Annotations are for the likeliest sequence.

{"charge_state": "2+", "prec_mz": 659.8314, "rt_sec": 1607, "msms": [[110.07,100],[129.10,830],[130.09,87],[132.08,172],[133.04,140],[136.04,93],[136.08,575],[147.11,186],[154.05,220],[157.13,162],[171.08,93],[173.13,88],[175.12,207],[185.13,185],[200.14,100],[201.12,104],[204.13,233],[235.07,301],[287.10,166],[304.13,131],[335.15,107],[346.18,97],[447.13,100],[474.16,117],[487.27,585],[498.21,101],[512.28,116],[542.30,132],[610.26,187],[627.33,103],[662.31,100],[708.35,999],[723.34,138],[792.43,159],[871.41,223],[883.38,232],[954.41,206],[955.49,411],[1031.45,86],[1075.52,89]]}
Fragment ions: y1 +K at 147.11 | y2 +G at 204.13 | y4 +PW at 487.27 | y8 at 955.49 | y9(2+) +K at 542.30 | b2 +SM[Oxidation] at 235.07 | y1-H2O at 129.10 | y1-NH3 at 130.09 | b2-CH4SO at 171.08 | precursor-CH4SO(2+) at 627.33
Call: SM[Oxidation]KPEEIPWGK picked at isotope +1, highly likely
Modified residues: oxidation on M2
Formula: C59H92N14O18S
Monoisotopic mass: 1316.6435 Da
Intensity explained: 35%
Cleavages seen: 5 of 10
Observed mass: 1317.648 Da (M+1 peak)
Order not fixed by the main ion series: S1-M2, P4-I7, P8-W9
Apparently also in the isolation window: DGNC[Carbamidomethyl]YPLYC[Carbamidomethyl]R (2+), giving y1 at 175.12 | b3 at 287.10 | y2 at 335.15 | b4 at 447.13 | y3 at 498.21 | y5 at 708.35 | y6 at 871.41 | y7 at 1031.45

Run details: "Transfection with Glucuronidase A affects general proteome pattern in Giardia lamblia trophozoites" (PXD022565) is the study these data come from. The sample material stems from Giardia duodenalis assemblage B. The sample: strain: WBC6; material: trophozoites; genotype: wild type (untransfected); medium: modified TYI-S-33. Proteins were cut into peptides with trypsin. Tandem mass spectra were obtained on Q Exactive HF by means of HCD fragmentation.